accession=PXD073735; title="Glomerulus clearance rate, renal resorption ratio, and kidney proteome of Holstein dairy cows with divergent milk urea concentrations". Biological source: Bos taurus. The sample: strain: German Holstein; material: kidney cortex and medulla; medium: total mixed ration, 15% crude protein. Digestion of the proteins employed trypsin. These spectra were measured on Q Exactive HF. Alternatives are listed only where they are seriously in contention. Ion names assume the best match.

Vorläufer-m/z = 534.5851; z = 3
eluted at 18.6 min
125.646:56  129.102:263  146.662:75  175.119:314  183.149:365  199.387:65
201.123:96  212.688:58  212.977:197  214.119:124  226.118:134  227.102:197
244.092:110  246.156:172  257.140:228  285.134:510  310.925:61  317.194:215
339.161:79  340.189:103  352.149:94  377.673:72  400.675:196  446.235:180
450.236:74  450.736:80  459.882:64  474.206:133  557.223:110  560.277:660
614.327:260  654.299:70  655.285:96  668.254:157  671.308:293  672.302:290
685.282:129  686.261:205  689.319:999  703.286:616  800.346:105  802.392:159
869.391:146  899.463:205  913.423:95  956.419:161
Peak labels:
y6: 689.32
y5: 560.28
b6: 703.29
y1: 175.12
y6-18: 671.31
y6-17: 672.30
y3: 317.19
b6-17: 686.26
y8: 899.46
b2-17: 227.10
b7^2+: 400.68
y4: 446.24
y2: 246.16
y7: 802.39
b2-18: 226.12
b6-18: 685.28
int. EN: 244.09
b5-17: 557.22
b7: 800.35
int. EPI: 340.19
b8: 913.42
b6^2+: 352.15
y8^2+ isotope: 450.74
y8^2+: 450.24
Candidate: DKSENEPIENEAAR
ID confidence: very strong
Modified residues: none; Elemental formula: C64H104N20O28; Mass error: +0.4 ppm; Intensity explained: 63%; Bonds covered: 8 of 13; Observed mass: 1600.733 Da; Specificity: one end was not made by the enzyme; Order taken from the database: D1-E6